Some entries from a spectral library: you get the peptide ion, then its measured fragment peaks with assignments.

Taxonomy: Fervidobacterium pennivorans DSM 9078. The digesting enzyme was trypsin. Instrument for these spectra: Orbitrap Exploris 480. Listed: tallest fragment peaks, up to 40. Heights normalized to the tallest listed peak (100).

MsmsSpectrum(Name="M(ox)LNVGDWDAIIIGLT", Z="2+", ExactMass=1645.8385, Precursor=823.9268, m_z=[226.553, 1018.426, 1131.514, 272.160, 171.112, 284.197, 143.117, 1114.486, 1001.404, 227.174, 261.125, 947.390, 136.075, 474.234, 199.180, 120.081, 276.195, 183.149, 326.171, 233.151, 1087.559, 375.168, 215.140, 1020.447, 233.129, 1113.495, 509.718, 228.133, 472.314, 605.263, 1244.605, 646.286, 211.144, 229.154, 547.305, 385.244, 298.210, 129.102, 169.133, 197.128], height=[100, 51, 33, 28, 26, 25, 24, 23, 23, 18, 16, 15, 15, 14, 14, 14, 14, 12, 12, 11, 10, 10, 10, 9, 9, 8, 8, 8, 8, 8, 7, 7, 7, 6, 6, 6, 6, 6, 6, 6], ion=["", "b9+", "b10+", "y3-H2O+", "int. IG", "int. IIG", "int. IG-CO", "b10-NH3+", "b9-NH3+", "int. II", "b2+", "b8+", "", "b4+", "int. II-CO", "", "", "", "", "y2+", "", "b3+", "y2-H2O+", "", "a2+", "b10-H2O+", "", "int. LN", "", "", "b11+", "b6+", "", "", "", "y4-H2O+", "int. AII", "", "", "b2-CH4SO+"])
P(correct): 0.99

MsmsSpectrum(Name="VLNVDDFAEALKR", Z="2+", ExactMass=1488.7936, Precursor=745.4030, m_z=[159.091, 1064.536, 185.165, 1277.648, 186.124, 327.202, 832.398, 213.160, 949.509, 1163.604, 129.102, 834.487, 143.118, 175.119, 687.420, 120.081, 147.113, 1132.540, 333.192, 1017.513, 228.134, 639.326, 214.119, 487.334, 130.086, 302.114, 1260.623, 616.378, 620.318, 130.065, 187.144, 171.113, 695.871, 1073.519, 226.552, 285.087, 1318.620, 1047.516, 660.316, 288.204], height=[100, 96, 61, 53, 41, 41, 39, 38, 34, 34, 29, 29, 27, 23, 19, 19, 19, 18, 17, 16, 15, 12, 12, 12, 11, 11, 10, 10, 9, 9, 9, 8, 8, 8, 7, 7, 6, 6, 6, 6], ion=["", "y9+", "a2+", "y11+", "int. NV-CO", "b3+", "", "b2+", "y8+", "y10+", "", "y7+", "", "y1+", "y6+", "immonium F", "", "", "", "", "int. LN", "y11++", "int. NV", "y4+", "", "", "y11-NH3+", "y5+", "", "", "", "", "y12++", "", "", "", "", "y9-NH3+", "", ""])
P(correct): 0.99

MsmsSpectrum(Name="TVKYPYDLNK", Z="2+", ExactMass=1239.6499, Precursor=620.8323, m_z=[129.102, 749.383, 173.129, 912.446, 1040.541, 492.283, 376.151, 201.123, 261.156, 489.245, 147.113, 247.144, 374.240, 520.775, 136.076, 732.355, 895.422, 226.540, 652.318, 130.087, 894.429, 292.165, 419.229, 226.119, 603.272, 604.266, 461.240, 228.171, 329.218, 261.123, 474.269, 244.129, 226.572, 539.214, 274.154, 731.369, 233.128, 667.309, 780.388, 1023.514], height=[100, 51, 48, 26, 15, 13, 13, 9, 9, 7, 7, 6, 6, 5, 5, 5, 5, 5, 4, 4, 4, 4, 4, 4, 4, 4, 3, 3, 3, 3, 3, 3, 3, 3, 3, 3, 2, 2, 2, 2], ion=["y1-H2O+", "y6+", "a2+", "y7+", "y8+", "b4+", "int. PYD", "b2+", "y2+", "", "y1+", "", "y3+", "y8++", "immonium Y", "y6-NH3+", "y7-NH3+", "", "", "y1-NH3+", "y7-H2O+", "int. KY", "", "", "", "", "", "int. VK", "b3+", "int. YP", "b4-H2O+", "y2-NH3+", "", "int. YPYD", "", "y6-H2O+", "int. YP-CO", "", "", "y8-NH3+"])
P(correct): 0.99

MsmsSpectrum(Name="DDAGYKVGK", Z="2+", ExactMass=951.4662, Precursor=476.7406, m_z=[231.061, 129.102, 651.382, 203.066, 185.055, 722.419, 204.134, 136.076, 303.203, 361.713, 159.076, 448.254, 147.113, 226.547, 431.300, 594.359, 519.294, 171.149, 130.086, 302.098, 419.227, 175.119, 359.120, 292.166, 326.195, 614.326, 349.186, 187.072, 120.081, 489.274, 141.065, 186.123, 159.113, 183.149, 570.810, 765.402, 576.319, 274.104, 420.223, 633.370], height=[100, 82, 70, 61, 61, 40, 38, 36, 35, 31, 23, 22, 22, 21, 20, 19, 15, 14, 14, 12, 11, 11, 11, 11, 10, 10, 9, 9, 8, 8, 8, 7, 6, 6, 6, 6, 6, 5, 5, 5], ion=["b2+", "y1-H2O+", "y6+", "a2+", "", "y7+", "y2+", "immonium Y", "y3+", "y7++", "int. DA-CO", "int. GYKV", "y1+", "", "y4+", "y5+", "", "", "y1-NH3+", "b3+", "y8++", "", "b4+", "int. YK", "y6++", "", "int. GYK", "int. DA", "", "", "", "y2-H2O+", "", "", "", "", "", "a3+", "int. AGYK", ""])
P(correct): 0.99